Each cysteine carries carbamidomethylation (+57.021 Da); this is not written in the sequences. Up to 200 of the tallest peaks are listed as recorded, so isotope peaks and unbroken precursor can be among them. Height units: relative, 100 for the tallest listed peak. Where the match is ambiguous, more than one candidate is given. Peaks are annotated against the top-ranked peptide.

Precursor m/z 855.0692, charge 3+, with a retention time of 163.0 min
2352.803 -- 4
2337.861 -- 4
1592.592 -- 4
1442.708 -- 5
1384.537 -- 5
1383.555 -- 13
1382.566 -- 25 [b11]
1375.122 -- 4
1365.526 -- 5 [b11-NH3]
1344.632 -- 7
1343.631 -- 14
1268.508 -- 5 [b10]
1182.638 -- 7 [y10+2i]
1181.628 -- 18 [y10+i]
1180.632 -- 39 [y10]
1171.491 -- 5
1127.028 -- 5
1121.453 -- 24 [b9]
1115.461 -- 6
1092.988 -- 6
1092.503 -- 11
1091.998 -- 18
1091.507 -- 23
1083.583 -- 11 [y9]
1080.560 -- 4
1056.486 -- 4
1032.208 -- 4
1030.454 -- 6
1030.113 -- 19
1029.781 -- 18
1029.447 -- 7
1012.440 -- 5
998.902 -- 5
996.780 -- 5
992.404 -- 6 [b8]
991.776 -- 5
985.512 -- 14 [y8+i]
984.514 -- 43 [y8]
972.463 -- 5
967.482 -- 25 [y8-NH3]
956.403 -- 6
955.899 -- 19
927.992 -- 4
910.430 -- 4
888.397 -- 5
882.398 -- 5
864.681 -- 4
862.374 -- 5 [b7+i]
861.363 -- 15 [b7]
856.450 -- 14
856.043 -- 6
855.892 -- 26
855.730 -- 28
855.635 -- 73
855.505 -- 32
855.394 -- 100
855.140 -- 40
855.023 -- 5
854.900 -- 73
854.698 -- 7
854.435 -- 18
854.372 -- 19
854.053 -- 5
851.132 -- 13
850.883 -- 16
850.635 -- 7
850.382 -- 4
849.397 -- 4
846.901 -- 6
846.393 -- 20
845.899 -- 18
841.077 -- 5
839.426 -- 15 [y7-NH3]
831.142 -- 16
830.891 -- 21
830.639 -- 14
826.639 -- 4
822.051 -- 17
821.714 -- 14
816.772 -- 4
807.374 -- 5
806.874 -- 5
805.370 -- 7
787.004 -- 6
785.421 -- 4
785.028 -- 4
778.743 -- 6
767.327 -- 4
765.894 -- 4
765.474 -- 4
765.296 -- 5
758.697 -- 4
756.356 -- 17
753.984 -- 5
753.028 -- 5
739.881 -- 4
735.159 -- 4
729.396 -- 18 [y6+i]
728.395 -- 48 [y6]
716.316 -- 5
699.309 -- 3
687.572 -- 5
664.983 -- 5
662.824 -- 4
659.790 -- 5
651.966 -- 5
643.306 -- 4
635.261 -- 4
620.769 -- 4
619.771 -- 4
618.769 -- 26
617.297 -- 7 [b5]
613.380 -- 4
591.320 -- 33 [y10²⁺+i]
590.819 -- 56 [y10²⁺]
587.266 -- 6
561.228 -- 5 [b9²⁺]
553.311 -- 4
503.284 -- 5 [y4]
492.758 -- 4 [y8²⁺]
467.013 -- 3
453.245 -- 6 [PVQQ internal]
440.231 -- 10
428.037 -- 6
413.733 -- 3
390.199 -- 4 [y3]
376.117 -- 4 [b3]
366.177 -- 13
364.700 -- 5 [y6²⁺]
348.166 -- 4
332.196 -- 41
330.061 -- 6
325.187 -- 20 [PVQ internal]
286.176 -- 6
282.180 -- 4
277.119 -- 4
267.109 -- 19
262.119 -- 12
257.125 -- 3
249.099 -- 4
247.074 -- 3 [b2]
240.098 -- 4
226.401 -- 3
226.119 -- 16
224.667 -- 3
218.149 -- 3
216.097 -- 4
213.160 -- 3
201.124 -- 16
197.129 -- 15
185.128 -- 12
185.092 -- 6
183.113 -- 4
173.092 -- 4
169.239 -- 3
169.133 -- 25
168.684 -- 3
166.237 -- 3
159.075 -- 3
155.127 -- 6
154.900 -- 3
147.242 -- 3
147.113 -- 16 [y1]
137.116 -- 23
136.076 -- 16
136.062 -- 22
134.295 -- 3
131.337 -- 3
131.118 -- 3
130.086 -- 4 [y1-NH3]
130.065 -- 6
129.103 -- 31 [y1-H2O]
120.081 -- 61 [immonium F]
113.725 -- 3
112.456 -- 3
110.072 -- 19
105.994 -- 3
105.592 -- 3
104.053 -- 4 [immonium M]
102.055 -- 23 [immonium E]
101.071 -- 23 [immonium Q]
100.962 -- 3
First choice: DMEKLDEMEFNPVQQPQLNEK with an M+1 precursor
Confidence: 90%
Mods: none
Molecular formula: C109H172N28O39S2
Calculated monoisotopic mass: 2561.1778 Da
Backbone bonds with an ion: 14 of 20
Protein: WW domain-binding protein 11 (WBP11, Q9Y2W2)
Location: 56-76

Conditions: Sample: Homo sapiens. Experimental condition: material: cells; strain: 143B.TK- and its rho0 derivative (mixed); method: SILAC labelling, Q Exactive; silac mix: rho0 cells versus parental 143B.TK- cells; extract: TiO2 phosphopeptide enrichment. The digesting enzyme was trypsin. Dissociation method: HCD.